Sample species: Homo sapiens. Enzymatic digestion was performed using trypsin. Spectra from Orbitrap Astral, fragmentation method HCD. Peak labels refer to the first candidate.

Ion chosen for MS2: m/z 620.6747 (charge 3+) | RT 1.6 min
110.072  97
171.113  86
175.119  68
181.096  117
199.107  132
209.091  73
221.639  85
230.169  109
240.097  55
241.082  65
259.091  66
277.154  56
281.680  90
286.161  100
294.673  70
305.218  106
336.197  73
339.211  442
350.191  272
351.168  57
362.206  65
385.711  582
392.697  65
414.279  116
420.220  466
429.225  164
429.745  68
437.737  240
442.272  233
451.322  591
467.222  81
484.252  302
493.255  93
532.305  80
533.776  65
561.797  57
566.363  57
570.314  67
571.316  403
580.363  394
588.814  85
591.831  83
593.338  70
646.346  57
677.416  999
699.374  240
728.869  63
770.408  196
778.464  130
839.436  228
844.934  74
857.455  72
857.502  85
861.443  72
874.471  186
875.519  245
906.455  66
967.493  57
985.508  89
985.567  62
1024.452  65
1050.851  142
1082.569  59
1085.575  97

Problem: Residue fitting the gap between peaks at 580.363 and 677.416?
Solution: The gap equals 97.053 and corresponds to proline (P), which has a residue mass of 97.053.

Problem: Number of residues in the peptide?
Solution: 11 amino acid residues.

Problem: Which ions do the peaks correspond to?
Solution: 110.072 -> immonium H; 171.113 -> int. PT-CO; 181.096 -> int. PT-H2O; 199.107 -> int. PT; 221.639 -> b1++; 277.154 -> b2-H2O++; 281.680 -> y2-H2O++; 286.161 -> b2++; 339.211 -> y3++; 350.191 -> b3++; 385.711 -> b4++; 414.279 -> a1+; 420.220 -> b5-H2O++; 429.225 -> b5++; 429.745 -> y5-NH3++; 442.272 -> b1+; 451.322 -> y1+; 484.252 -> b6-H2O++; 493.255 -> b6++; 571.316 -> b2+; 580.363 -> y2+; 677.416 -> y3+; 699.374 -> b3+; 770.408 -> b4+; 778.464 -> y4+; 839.436 -> b5-H2O+; 857.455 -> b5+; 857.502 -> y5-H2O+; 875.519 -> y5+; 967.493 -> b6-H2O+; 985.508 -> b6+; 985.567 -> y6-H2O+; 1082.569 -> b7+

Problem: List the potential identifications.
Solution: [+304.2071]-HEQASQPTPEK[+304.2071]
Est. probability: 0.99
Also possible: none found

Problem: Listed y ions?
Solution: y1, y2, y3, y4 and y5.